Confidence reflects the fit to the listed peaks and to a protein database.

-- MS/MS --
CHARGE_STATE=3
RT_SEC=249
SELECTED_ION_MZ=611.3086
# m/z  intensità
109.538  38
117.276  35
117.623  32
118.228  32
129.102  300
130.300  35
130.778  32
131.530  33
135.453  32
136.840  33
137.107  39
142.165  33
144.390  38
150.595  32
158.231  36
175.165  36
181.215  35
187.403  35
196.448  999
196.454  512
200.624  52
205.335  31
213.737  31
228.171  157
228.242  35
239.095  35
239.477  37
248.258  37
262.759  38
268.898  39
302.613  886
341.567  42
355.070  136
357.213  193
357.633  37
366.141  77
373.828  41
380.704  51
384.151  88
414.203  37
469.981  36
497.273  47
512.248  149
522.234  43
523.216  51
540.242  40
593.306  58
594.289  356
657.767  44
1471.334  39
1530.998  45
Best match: NQHTLSQPLTDEHLQA
Confidence: low, 45%
Also possible: something unlisted, low, 55%
Precursor neutral mass: 1830.904 Da
Labelled peaks: b5 (594.29)

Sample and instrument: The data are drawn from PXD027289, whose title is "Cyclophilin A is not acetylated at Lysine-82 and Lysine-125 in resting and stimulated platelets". The study covers Homo sapiens and Mus musculus. For digestion, trypsin was used. Peptides were fragmented with HCD.